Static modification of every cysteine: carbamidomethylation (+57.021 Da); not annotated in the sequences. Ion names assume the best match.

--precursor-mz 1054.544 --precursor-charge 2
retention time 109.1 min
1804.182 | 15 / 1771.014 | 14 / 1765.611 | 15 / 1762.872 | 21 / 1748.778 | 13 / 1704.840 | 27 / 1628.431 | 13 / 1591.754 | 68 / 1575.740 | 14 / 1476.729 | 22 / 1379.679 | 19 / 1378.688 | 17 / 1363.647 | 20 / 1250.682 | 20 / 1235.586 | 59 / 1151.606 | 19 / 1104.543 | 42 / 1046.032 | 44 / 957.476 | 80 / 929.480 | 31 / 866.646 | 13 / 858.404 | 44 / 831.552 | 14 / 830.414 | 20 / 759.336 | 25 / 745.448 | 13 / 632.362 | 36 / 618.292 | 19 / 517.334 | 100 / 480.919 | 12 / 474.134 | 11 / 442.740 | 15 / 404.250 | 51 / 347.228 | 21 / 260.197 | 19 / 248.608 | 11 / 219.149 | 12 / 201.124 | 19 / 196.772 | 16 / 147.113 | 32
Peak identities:
m/z 147.113: y1
m/z 201.124: SL internal
m/z 260.197: y2
m/z 347.228: y3
m/z 404.250: y4
m/z 517.334: y5
m/z 618.292: b11 2+
m/z 632.362: y6
m/z 745.448: y7
m/z 759.336: b7
m/z 830.414: a8
m/z 858.404: b8
m/z 929.480: a9
m/z 957.476: b9
m/z 1046.032: p-NH3 2+
m/z 1104.543: b10
m/z 1151.606: y10
m/z 1235.586: b11
m/z 1250.682: y11
m/z 1363.647: b12
m/z 1476.729: b13
m/z 1591.754: b14
m/z 1704.840: b15
Leading candidate: RESGSNQVVFMQLDLGSLK (confidence 99%)
Elemental formula: C90H150N26O30S; Calculated mass: 2107.0732 Da; Intensity explained: 77%; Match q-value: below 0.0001; From protein: Dehydrogenase/reductase (SDR family) member 13b.1 (LOC127362367, A0A8C4E8Y3); Taxon: Dicentrarchus labrax; Precursor neutral mass: 2107.073 Da; Order not fixed by the main ion series: R1-Q7

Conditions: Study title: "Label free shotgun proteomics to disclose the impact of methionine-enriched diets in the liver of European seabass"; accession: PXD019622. Sample origin: Dicentrarchus labrax. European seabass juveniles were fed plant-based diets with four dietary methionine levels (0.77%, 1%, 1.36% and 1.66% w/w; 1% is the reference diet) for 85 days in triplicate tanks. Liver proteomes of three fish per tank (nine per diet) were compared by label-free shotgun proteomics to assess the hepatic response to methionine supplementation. Experimental condition: material: liver; time: 85 days of feeding. The peptides come from proteins digested with trypsin. Which instrument? Q Exactive.